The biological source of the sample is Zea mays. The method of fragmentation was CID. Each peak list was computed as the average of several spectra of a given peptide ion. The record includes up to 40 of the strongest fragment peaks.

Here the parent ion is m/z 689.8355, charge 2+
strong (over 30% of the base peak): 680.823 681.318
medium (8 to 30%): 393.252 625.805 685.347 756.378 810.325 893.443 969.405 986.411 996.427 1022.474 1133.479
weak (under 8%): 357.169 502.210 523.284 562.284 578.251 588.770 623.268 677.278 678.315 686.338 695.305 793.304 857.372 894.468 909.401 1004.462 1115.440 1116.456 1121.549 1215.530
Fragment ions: 393.25 is y3; 685.35 is y5; 756.38 is y6; 893.44 is y7; 1022.47 is y8; 1121.55 is y9; 625.81 is y10^2+; 357.17 is b3; 623.27 is b5; 857.37 is b7; 986.41 is b8; 1133.48 is b9; 1004.46 is y8-18; 677.28 is b6-17; 969.41 is b8-17; 1115.44 is b9-18; 1116.46 is b9-17; 1215.53 is b10-17; 680.82 is p-18^2+; 681.32 is p-17^2+
Peptide matches:
* QEVEHAYEFVK | 0.99
Modified residues: none
Calculated mass: 1377.6565 Da
Backbone bonds with an ion: 9 of 10
Order taken from the database: V10-K11